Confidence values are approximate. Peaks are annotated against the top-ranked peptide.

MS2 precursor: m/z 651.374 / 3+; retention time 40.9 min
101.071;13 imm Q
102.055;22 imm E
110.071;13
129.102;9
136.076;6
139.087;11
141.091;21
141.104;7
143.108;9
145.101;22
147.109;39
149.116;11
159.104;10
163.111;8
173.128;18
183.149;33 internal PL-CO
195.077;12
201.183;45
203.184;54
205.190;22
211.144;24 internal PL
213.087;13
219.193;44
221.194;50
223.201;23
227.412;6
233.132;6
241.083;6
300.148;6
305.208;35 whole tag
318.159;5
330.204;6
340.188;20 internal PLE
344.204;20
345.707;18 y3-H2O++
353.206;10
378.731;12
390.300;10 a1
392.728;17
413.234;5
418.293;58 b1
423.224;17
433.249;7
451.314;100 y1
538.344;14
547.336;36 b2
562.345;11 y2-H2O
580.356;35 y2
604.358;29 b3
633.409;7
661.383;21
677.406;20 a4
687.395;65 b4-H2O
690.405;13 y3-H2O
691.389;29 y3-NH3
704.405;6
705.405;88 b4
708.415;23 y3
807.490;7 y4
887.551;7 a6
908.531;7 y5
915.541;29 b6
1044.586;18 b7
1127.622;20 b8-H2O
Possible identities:
- [+304.2054]-IEGTPLETVQEK[+304.2054] | very strong, 99%
Theoretical neutral mass: 1951.1087 Da
Matched intensity: 55%
Cleavages seen: 10 of 11
Protein's organism: Capra hircus

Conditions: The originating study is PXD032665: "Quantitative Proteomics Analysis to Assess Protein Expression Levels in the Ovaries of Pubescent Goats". Sample: Capra hircus. Enzyme: trypsin. Instrument for these spectra: Q Exactive HF.